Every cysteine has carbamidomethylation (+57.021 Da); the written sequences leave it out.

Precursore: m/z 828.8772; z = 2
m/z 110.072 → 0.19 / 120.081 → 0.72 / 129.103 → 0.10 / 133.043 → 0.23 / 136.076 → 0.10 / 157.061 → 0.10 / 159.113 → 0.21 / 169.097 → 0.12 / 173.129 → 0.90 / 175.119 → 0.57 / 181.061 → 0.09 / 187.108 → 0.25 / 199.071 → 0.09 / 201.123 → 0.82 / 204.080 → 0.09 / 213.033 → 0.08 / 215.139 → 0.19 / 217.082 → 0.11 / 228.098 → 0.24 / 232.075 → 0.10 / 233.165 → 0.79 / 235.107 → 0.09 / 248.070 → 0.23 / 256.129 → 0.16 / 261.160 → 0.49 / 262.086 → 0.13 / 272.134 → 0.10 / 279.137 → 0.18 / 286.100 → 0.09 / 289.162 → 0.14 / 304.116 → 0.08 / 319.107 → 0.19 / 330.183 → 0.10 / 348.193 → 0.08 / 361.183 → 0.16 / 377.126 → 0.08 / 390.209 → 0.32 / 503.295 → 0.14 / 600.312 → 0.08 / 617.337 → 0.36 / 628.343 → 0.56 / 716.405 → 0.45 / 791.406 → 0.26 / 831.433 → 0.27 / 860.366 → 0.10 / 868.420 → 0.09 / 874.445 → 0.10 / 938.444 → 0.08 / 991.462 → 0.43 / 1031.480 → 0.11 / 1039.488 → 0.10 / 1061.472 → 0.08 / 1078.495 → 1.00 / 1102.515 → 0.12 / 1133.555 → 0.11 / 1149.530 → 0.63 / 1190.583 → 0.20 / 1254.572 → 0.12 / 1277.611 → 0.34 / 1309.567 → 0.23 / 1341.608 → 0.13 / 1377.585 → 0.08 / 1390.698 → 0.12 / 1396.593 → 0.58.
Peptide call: LFSCASCDVNLTNR (prob. 0.99)
Formula: C67H109N21O24S2
Explained intensity: 56%
Backbone bonds with an ion: 12 of 13
Order not shown by the fragments: L1-F2
Interpreted peaks: {"120.081": "imm. F", "133.043": "imm. C(cam)", "175.119": "y(1)", "204.080": "int(CA-28)", "215.139": "int(LT)", "232.075": "int(CA)", "233.165": "a(2)", "235.107": "int(FS)", "248.070": "int(SC)", "261.160": "b(2)", "272.134": "y(2)-17", "289.162": "y(2)", "319.107": "int(SCA)", "330.183": "b(3)-18", "348.193": "b(3)", "390.209": "y(3)", "503.295": "y(4)", "600.312": "y(5)-17", "617.337": "y(5)", "716.405": "y(6)", "831.433": "y(7)", "991.462": "y(8)", "1061.472": "y(9)-17", "1078.495": "y(9)", "1149.530": "y(10)", "1309.567": "y(11)", "1396.593": "y(12)"}

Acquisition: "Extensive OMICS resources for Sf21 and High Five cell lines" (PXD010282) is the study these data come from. Organisms in this study: Spodoptera frugiperda and Trichoplusia ni. Recorded for this sample: strain: Sf21; material: cells; extract: tryptic peptides, high pH reversed-phase prefractionated; method: MaxQuant Andromeda peak list, HCD FTMS. Proteins were cut into peptides with trypsin. Fragment peaks have been charge-reduced to 1+ wherever their charge could be determined.